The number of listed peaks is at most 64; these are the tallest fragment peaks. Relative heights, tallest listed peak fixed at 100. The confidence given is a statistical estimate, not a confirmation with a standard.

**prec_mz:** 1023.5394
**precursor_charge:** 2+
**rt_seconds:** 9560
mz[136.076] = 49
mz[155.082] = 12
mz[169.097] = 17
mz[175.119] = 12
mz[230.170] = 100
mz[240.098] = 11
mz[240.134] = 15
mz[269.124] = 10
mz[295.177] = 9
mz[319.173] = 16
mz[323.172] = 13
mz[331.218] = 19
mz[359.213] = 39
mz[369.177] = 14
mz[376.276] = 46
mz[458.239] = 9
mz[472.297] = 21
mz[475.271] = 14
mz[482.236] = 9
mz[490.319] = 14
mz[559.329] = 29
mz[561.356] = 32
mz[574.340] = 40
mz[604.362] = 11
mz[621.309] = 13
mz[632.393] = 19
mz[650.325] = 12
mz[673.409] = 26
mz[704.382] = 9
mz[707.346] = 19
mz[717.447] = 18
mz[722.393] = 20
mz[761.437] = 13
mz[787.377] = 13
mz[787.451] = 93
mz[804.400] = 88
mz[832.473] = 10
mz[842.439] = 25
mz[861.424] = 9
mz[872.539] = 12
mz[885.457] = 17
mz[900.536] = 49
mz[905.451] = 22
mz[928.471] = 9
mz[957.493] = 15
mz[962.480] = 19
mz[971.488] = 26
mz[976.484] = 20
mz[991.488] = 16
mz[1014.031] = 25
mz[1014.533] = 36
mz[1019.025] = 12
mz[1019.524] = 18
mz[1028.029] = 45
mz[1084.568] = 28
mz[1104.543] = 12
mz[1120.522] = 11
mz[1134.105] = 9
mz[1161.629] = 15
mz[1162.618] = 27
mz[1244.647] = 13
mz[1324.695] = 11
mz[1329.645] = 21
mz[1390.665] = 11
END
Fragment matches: 376.276 = y(1) +K[TMT6plex], 490.319 = y(2) +N, 604.362 = y(3) +N, 717.447 = y(4) +L, 832.473 = y(5) +D, 1161.629 = y(8) +SLE, 1324.695 = y(9) +Y, 359.213 = b(1) +[TMT6plex]-E, 472.297 = b(2) +L, 559.329 = b(3) +S, 722.393 = b(4) +Y, 885.457 = b(5) +Y, 1329.645 = b(9), 704.382 = b(4)-H2O, 331.218 = a(1), 1014.533 = precursor-H2O^2, 136.076 = imm Y, 230.170 = whole tag
Top candidate: [TMT6plex]-ELSYYSLEDLNNK[TMT6plex] - 0.99
Share of listed intensity explained: 33% | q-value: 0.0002 | Protein: Complement C5 (C5, P01031) | Residues: 309-321 | Species: Homo sapiens

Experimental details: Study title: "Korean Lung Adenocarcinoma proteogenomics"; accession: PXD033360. The material is from Homo sapiens. Conditions of this sample: material: lung tissue; clinical group: never-smoker lung adenocarcinoma without EGFR or ALK alteration; extract: tryptic peptides, high-pH reversed-phase fraction, global proteome; fraction: 13. Peptides were generated by digestion with trypsin. Recorded with HCD fragmentation (instrument: Q Exactive).